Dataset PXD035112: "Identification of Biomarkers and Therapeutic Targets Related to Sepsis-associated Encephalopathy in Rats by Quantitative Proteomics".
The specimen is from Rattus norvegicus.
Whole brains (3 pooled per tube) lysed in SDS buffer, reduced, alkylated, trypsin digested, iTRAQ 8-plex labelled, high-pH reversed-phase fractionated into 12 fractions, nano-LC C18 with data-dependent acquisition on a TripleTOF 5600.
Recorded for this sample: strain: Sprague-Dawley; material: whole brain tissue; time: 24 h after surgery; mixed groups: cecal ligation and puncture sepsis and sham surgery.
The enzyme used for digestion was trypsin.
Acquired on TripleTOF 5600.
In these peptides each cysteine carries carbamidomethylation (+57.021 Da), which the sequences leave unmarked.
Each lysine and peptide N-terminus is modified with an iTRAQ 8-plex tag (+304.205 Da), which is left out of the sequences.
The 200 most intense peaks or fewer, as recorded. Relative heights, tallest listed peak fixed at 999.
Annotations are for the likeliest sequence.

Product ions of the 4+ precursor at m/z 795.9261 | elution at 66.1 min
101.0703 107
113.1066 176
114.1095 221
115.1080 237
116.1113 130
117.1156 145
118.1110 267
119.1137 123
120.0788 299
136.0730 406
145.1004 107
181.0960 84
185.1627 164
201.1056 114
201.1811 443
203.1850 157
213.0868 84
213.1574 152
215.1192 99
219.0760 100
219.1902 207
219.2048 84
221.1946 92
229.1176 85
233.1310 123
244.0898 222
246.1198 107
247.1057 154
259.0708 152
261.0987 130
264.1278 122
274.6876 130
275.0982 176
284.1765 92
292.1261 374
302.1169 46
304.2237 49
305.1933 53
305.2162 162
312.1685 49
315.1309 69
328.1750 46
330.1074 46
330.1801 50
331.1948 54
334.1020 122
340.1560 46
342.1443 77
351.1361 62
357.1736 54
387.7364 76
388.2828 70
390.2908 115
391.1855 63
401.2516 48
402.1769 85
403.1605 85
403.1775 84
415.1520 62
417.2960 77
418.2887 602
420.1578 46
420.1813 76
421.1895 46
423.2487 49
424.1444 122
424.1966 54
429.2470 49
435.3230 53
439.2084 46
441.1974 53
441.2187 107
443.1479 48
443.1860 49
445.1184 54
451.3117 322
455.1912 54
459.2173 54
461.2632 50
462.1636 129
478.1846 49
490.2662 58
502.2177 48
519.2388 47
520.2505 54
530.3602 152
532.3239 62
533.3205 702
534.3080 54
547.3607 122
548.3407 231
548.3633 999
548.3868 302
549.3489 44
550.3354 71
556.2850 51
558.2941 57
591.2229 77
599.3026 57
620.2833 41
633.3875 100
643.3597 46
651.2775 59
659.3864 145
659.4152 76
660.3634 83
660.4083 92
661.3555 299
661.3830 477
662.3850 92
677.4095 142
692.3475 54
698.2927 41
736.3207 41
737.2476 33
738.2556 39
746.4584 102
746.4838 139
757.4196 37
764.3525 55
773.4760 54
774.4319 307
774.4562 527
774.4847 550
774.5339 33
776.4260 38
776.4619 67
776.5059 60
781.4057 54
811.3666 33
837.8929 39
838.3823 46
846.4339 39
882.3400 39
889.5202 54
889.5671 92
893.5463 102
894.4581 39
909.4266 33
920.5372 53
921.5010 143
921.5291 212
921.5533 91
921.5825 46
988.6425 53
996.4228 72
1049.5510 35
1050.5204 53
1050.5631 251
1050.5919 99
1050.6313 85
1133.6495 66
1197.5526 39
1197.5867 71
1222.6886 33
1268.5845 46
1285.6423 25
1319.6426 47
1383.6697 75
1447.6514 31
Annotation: 451.31 y1 +K | 548.36 y2 +P | 274.69 y2++ | 677.41 y3 +E | 776.46 y4 +V | 889.57 y5 +L | 988.64 y6 +V | 418.29 b1 +L | 533.32 b2 +D | 661.38 b3 +Q | 774.46 b4 +L | 921.53 b5 +F | 1050.56 b6 +E | 1197.59 b7 +M(ox) | 1383.67 b9 +AD | 530.36 y2-H2O | 659.42 y3-H2O | 643.36 b3-H2O | 633.39 a3 | 315.13 internal ADQ | 334.10 internal M(ox)AD | 357.17 internal DQL | 455.19 internal YQY | 462.16 internal M(ox)ADQ | 490.27 internal YQVV | 101.07 imm(Q) | 136.07 imm(Y) | 113.11 reporter | 114.11 reporter | 115.11 reporter | 116.11 reporter | 117.12 reporter | 118.11 reporter | 119.11 reporter | 662.39 b3 iso1
Top hit: LDQLFEM(ox)ADQYQYQVVLVEPK
Reliability: 99%
PTMs: oxidation on M7 | Precursor error: +2.5 ppm | Matched intensity: 40% | Bonds covered: 14 of 20 | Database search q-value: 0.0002 | Precursor neutral mass: 3179.675 Da | Residues whose order the peaks leave open: A8-D9, Q10-V15